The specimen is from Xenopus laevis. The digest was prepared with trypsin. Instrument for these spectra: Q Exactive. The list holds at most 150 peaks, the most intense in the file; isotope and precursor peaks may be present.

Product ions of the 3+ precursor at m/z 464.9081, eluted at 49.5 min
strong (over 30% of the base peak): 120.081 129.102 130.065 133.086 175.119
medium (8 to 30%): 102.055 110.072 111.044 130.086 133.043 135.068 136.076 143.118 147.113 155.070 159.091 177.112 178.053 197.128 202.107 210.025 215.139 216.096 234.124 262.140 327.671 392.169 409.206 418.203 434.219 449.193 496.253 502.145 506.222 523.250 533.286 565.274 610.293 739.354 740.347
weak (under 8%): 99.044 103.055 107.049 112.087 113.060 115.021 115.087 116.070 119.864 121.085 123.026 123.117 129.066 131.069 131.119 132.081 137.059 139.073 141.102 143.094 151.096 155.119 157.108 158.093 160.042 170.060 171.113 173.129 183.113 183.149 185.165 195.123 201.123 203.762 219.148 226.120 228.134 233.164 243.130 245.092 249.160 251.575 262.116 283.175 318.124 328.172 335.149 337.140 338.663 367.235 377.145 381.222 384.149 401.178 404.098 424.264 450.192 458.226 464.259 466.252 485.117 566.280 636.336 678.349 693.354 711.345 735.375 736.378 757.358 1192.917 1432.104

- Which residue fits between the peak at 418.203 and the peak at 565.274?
  Here the gap is 147.071, a match for phenylalanine (F) with its residue mass of 147.068.

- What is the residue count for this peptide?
  The peptide has 12 residues.

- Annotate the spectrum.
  {"175.12": "y1", "418.20": "y3", "565.27": "y4", "678.35": "y5", "735.38": "y6", "243.13": "b2", "458.23": "b4", "157.11": "y1-18", "158.09": "y1-17", "401.18": "y3-17", "215.14": "a2", "102.06": "immonium E", "112.09": "immonium R-17", "120.08": "immonium F", "121.09": "immonium F+i", "566.28": "y4+i", "736.38": "y6+i"}

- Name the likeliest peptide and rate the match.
  LETNLSGLFNER [confident]

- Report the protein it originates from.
  P43 5S RNA-binding protein (P25456), residues 325 to 336; number of other genes with the same peptide: 4.